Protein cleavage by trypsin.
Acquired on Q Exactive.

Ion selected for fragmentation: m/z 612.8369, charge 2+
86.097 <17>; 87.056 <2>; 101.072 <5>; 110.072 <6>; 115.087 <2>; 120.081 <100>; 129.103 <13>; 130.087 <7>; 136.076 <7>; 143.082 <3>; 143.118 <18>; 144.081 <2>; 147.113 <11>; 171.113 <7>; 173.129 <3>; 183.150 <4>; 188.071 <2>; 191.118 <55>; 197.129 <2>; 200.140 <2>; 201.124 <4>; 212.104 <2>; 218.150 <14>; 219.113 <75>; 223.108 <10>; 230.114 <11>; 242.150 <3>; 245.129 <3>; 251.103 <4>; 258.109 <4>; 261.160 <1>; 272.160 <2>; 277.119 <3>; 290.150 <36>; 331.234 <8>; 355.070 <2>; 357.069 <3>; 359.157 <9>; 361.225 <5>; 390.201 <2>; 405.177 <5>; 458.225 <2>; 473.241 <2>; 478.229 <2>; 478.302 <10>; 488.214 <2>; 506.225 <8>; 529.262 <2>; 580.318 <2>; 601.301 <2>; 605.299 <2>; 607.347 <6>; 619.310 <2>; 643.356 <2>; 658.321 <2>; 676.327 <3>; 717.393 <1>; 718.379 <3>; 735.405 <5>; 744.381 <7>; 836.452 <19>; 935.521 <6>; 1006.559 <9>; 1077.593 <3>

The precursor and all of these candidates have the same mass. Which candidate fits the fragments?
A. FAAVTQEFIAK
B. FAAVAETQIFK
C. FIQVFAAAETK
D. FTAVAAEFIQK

A - FAAVTQEFIAK.

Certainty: almost certain
Assigned peaks:
86.097  imm L/I
101.072  imm Q
115.087  int. AA-CO
120.081  imm F
129.103  y1-H2O
130.087  y1-NH3
143.082  int. AA
143.118  int. AV-CO
147.113  y1
171.113  int. AV
191.118  a2
200.140  y2-H2O
201.124  y2-NH3
212.104  int. TQ-H2O
218.150  y2
219.113  b2
230.114  int. TQ
242.150  int. AAV
258.109  int. QE
261.160  int. FI
272.160  int. AVT
277.119  int. EF
290.150  b3
331.234  y3
359.157  int. TQE
390.201  int. EFI
405.177  int. QEF
458.225  int. VTQE
478.302  y4
506.225  int. TQEF
601.301  b6-NH3
607.347  y5
717.393  y6-H2O
718.379  y6-NH3
735.405  y6
836.452  y7
935.521  y8
1006.559  y9
1077.593  y10